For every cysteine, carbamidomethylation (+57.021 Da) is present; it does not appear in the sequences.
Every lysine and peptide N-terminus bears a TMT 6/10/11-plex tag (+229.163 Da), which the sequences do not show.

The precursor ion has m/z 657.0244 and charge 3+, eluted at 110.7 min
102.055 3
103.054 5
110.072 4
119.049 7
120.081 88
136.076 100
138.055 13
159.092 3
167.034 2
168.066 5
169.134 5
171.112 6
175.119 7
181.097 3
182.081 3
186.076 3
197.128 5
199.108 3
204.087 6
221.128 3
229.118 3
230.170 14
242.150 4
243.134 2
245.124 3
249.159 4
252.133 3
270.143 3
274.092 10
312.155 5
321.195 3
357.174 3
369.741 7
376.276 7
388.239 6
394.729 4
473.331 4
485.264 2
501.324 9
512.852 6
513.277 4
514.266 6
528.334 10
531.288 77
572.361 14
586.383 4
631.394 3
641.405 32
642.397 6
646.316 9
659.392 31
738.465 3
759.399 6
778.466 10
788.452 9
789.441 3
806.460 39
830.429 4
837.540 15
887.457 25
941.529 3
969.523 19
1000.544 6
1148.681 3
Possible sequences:
- GTLASFYLGALDPTASR	0.99
Mods: only the fixed ones | Formula: C86[13C]4H142N21[15N]O27 | Precursor mass error: -0.3 ppm | Share of listed intensity explained: 73% | Bond coverage: 12 of 16 | Measured neutral mass: 1968.051 Da | Residues the ladder does not order: G1-T2, P13-S16
Ion assignments: {"imm(Y)": 136.076, "imm(F)": 120.081, "y5": 531.288, "b6": 806.460, "b5": 659.392, "y9": 887.457, "b7": 969.523, "b4": 572.361, "whole tag": 230.170, "a6": 778.466, "b6-18": 788.452, "b3": 501.324, "y6": 646.316, "y1": 175.119, "internal LG": 171.112, "y10": 1000.544, "y7": 759.399, "y5-17": 514.266, "b2": 388.239, "y5-18": 513.277, "a3": 473.331, "internal LGA": 242.150, "y8": 830.429, "a7": 941.529, "internal GALD": 357.174, "internal LD": 229.118, "internal PT": 199.108, "internal PT-18": 181.097, "a5": 631.394, "internal PTA-18": 252.133, "internal PTA": 270.143, "y2-17": 245.124}

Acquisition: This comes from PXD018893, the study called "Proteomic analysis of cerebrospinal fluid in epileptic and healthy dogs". Derived from Canis lupus familiaris. Sample conditions: material: cerebrospinal fluid. Enzyme used for proteolysis: trypsin. Source instrument: Q Exactive Plus.